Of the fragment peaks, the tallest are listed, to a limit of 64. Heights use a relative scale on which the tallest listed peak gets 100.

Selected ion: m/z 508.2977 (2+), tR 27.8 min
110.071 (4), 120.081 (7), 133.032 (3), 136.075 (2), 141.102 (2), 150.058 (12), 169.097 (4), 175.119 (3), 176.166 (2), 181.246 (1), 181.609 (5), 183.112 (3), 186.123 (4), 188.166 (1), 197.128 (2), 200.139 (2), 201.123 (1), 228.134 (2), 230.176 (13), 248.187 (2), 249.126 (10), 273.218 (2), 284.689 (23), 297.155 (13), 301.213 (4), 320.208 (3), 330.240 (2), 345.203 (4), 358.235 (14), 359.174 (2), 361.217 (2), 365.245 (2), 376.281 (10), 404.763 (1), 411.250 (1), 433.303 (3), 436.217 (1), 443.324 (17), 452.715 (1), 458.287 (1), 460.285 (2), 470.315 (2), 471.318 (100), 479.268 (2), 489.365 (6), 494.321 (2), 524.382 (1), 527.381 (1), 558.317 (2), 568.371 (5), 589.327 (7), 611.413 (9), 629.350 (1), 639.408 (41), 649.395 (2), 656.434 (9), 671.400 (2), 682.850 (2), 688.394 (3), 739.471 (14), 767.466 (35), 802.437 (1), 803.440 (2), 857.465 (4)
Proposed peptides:
- [TMT6plex]-AGLPAQVM, probability 99%
Modified residues: a TMT 6/10/11-plex tag on the N-terminus
Elemental formula: C42[13C]4H79N10[15N]O12S
Monoisotopic mass: 1014.5735 Da
Matched intensity: 62%
Backbone bonds with an ion: 7 of 7
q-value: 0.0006
Source protein: Phospho-2-dehydro-3-deoxyheptonate aldolase, Phe-sensitive (aroG, P0AB92)
Neutral mass: 1014.581 Da
Specificity: one end was not made by the enzyme
Order taken from the database: none
Ion assignments:
110.071 4 ?
120.081 7 ?
133.032 3 ?
136.075 2 ?
141.102 2 internal PA-CO
150.058 12 y1
169.097 4 internal PA
175.119 3 ?
176.166 2 ?
181.246 1 ?
181.609 5 ?
183.112 3 ?
186.123 4 ?
188.166 1 ?
197.128 2 ?
200.139 2 internal QV-CO
201.123 1 ?
228.134 2 internal QV
230.176 13 ?
248.187 2 ?
249.126 10 y2
273.218 2 a1
284.689 23 ?
297.155 13 ?
301.213 4 b1
320.208 3 ?
330.240 2 a2
345.203 4 ?
358.235 14 b2
359.174 2 ?
361.217 2 ?
365.245 2 ?
376.281 10 ?
404.763 1 ?
411.250 1 ?
433.303 3 ?
436.217 1 ?
443.324 17 a3
452.715 1 ?
458.287 1 ?
460.285 2 ?
470.315 2 ?
471.318 100 b3
479.268 2 ?
489.365 6 ?
494.321 2 ?
524.382 1 ?
527.381 1 ?
558.317 2 ?
568.371 5 b4
589.327 7 ?
611.413 9 a5
629.350 1 ?
639.408 41 b5
649.395 2 ?
656.434 9 ?
671.400 2 ?
682.850 2 ?
688.394 3 ?
739.471 14 a6
767.466 35 b6
802.437 1 ?
803.440 2 ?
857.465 4 ?

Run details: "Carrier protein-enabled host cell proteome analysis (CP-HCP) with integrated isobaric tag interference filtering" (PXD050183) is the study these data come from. Sample species: Escherichia coli. Sample details: strain: DH5-alpha; material: cell lysate digest; medium: LB broth. Protein cleavage by trypsin. Fragmentation by HCD; spectra measured on Orbitrap Fusion.